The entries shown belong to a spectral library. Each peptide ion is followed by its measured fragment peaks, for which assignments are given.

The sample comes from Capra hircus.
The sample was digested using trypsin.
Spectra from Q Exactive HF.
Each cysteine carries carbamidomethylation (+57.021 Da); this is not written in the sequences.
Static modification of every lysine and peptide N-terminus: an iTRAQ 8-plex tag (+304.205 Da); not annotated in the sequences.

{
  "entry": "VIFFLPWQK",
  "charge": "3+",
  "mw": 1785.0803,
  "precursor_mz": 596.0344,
  "data": [[103.054,2],[125.071,32],[129.102,3],[130.066,4],[130.087,2],[132.081,2],[139.087,5],[141.092,12],[141.103,2],[143.104,5],[145.101,11],[147.109,17],[149.116,4],[153.107,1],[157.098,2],[159.091,22,"imm(W)"],[163.111,4],[165.118,2],[170.060,11],[170.100,2],[187.087,3],[187.127,1],[188.111,1],[190.152,1],[199.100,1],[201.106,1],[201.182,14],[203.184,13],[204.114,3],[205.190,4],[211.145,1,"internal LP"],[213.115,1],[215.122,3],[219.192,14],[221.195,13],[223.201,4],[227.409,2],[227.439,3],[231.125,2],[233.132,2],[233.165,2,"internal IF-28"],[256.145,35,"internal PW-28"],[258.146,2],[259.184,1],[261.159,2,"internal IF"],[267.151,3],[271.184,1],[281.184,5],[284.140,26,"internal PW"],[295.143,2,"internal FF"],[296.152,3],[298.119,4],[298.159,4],[301.166,4],[304.225,4],[305.209,20,"cleaved tag"],[315.145,4,"internal WQ"],[332.719,3],[340.153,2],[342.157,7],[344.165,8],[366.204,7],[370.156,1],[374.716,2,"y3-17^2"],[376.283,16,"a1"],[383.231,3,"y3^2"],[387.183,1],[388.286,1],[403.277,6],[404.277,100,"b1"],[412.198,6,"internal PWQ"],[423.244,2,"y4-17^2"],[431.756,5,"y4^2"],[450.311,2],[451.315,44,"y1"],[489.367,7,"a2"],[498.223,1],[516.359,6],[517.362,87,"b2"],[558.302,1],[561.360,10,"y2-18"],[562.347,32,"y2-17"],[578.377,1],[579.373,24,"y2"],[635.424,1],[636.436,22,"a3"],[644.318,2],[663.434,6],[664.430,94,"b3"],[730.419,2],[748.429,1,"y3-17"],[765.453,19,"y3"],[767.513,1],[783.505,18,"a4"],[810.497,2],[811.499,41,"b4"],[862.506,20,"y4"],[896.598,2],[924.589,7,"b5"],[975.597,1,"y5"]]
}
Posterior probability: 0.99

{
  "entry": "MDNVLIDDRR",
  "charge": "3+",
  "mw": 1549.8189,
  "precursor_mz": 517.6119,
  "data": [[102.055,14],[104.053,19,"imm(M)"],[105.066,5],[110.071,33],[112.087,21,"imm(R-17)"],[112.112,4],[127.087,5],[129.103,8],[133.043,4],[136.076,52],[136.088,4],[136.590,9],[139.087,14],[141.092,21],[141.104,7],[143.109,13],[145.101,22],[147.110,30],[149.117,10],[152.607,6],[153.108,50],[157.097,7],[158.093,5,"y1-17"],[159.104,25],[163.112,20],[165.118,12],[166.114,85,"y2^2"],[175.119,93,"y1"],[185.165,6],[186.124,7,"internal NV-28"],[199.181,7],[201.182,38],[202.183,5],[203.184,29],[205.191,21],[214.119,7,"internal NV"],[215.115,9,"y3-17^2"],[219.193,26],[221.194,21],[223.201,10],[223.627,61,"y3^2"],[227.432,5],[230.078,8,"internal DN"],[255.109,9],[271.187,7],[272.136,5,"y4-18^2"],[272.171,7],[289.199,6],[290.146,20],[304.227,7],[305.209,37],[312.704,8],[313.211,8,"y2-18"],[314.193,18,"y2-17"],[323.223,10],[326.702,4],[331.220,31,"y2"],[333.166,5],[334.154,4],[337.682,10,"y5^2"],[361.118,4],[376.288,4],[386.216,8],[388.283,6],[394.224,6,"y6^2"],[404.278,36],[405.172,5],[408.254,5,"a1"],[411.209,11],[418.294,10],[428.236,5,"y3-18"],[429.221,14,"y3-17"],[436.249,37,"b1"],[446.246,7,"y3"],[451.316,22],[452.313,6],[500.250,7,"internal IDDR"],[500.784,11,"y8^2"],[501.240,6],[543.267,4,"y4-18"],[544.248,12,"y4-17"],[549.273,7],[551.276,71,"b2"],[614.327,10],[620.292,10],[631.352,5],[637.324,12,"a3"],[648.300,6,"b3-17"],[656.343,7,"y5-18"],[657.332,18,"y5-17"],[664.320,7],[665.319,100,"b3"],[674.360,6,"y5"],[709.397,4],[727.407,6],[736.389,15],[764.388,29,"b4"],[770.418,14,"y6-17"],[877.475,7,"b5"],[1090.532,6]]
}
Posterior probability: 0.99

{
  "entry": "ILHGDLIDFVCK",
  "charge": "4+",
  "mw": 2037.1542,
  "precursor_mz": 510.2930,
  "data": [[110.071,22,"imm(H)"],[130.086,5],[133.043,14,"imm(C(cam))"],[139.087,3],[141.093,5],[145.100,4],[147.110,7],[166.808,3],[171.461,5],[185.165,20],[201.183,10],[203.184,8],[213.160,10],[219.193,13],[221.194,6],[227.419,5],[229.117,5,"internal DL"],[252.709,3],[305.208,8,"cleaved tag"],[306.176,7,"y2^2"],[310.116,5,"internal HGD"],[334.723,10,"b3^2"],[342.202,12,"internal DLI"],[361.003,4],[363.235,8,"b4^2"],[363.728,3],[411.741,4,"b5-18^2"],[417.300,4],[418.291,25,"b1"],[420.246,6],[420.745,100,"b5^2"],[451.315,27,"y1"],[463.296,15],[463.792,6],[477.290,27,"b6^2"],[531.378,20,"b2"],[533.834,5,"b7^2"],[549.214,4],[564.402,7],[591.344,28,"b8^2"],[611.345,18,"y2"],[651.311,5],[668.428,4,"b3"],[807.518,6],[840.490,7,"b5"],[1181.677,4,"b8"]]
}
Posterior probability: 0.99

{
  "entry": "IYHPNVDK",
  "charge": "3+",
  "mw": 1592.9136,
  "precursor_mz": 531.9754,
  "data": [[100.076,7],[101.071,12],[110.071,92,"imm(H)"],[112.087,4],[112.112,29],[126.128,7],[127.086,7],[129.102,4],[131.118,6],[133.043,21],[136.076,17,"imm(Y)"],[139.087,8],[141.091,11],[141.103,6],[143.108,6],[145.100,13],[147.109,19],[149.117,5],[153.108,8],[157.097,6],[157.133,3],[158.092,6],[159.103,8],[163.111,10],[165.118,6],[167.081,7],[169.133,37],[175.119,22],[178.064,11],[184.108,8],[186.124,4],[187.144,9],[197.128,7],[201.182,26],[203.183,17],[204.080,3],[205.190,10],[212.103,30],[213.160,100],[215.115,8],[219.192,21],[221.194,8],[223.201,6],[227.423,3],[232.075,3],[232.141,9],[241.154,18],[266.150,7],[272.143,5],[301.096,6],[304.225,5],[305.208,25],[311.171,5,"internal PNV"],[314.183,4],[315.112,5],[321.068,8],[323.220,4],[331.209,9],[333.124,5],[359.712,6,"b3^2"],[390.298,10,"a1"],[392.106,10],[392.242,3],[401.185,4],[404.278,5],[412.181,3],[414.179,3],[415.227,3],[417.301,4],[418.293,61,"b1"],[420.236,15],[426.195,3,"internal PNVD"],[430.244,3,"y5-17^2"],[432.257,15],[440.277,11],[451.317,28,"y1"],[461.299,3],[465.264,4,"b5^2"],[465.756,3],[475.142,9],[493.149,6],[503.290,27],[504.339,4],[553.363,15,"a2"],[566.343,17,"y2"],[572.309,4,"b7^2"],[581.356,37,"b2"],[645.316,4],[646.303,3],[663.324,54],[665.413,8,"y3"],[690.419,12,"a3"],[718.418,9,"b3"],[732.342,6],[762.432,3,"y4-17"],[779.470,9,"y4"],[806.329,6],[823.354,92],[876.515,5,"y5"],[936.442,5]]
}
Posterior probability: 0.99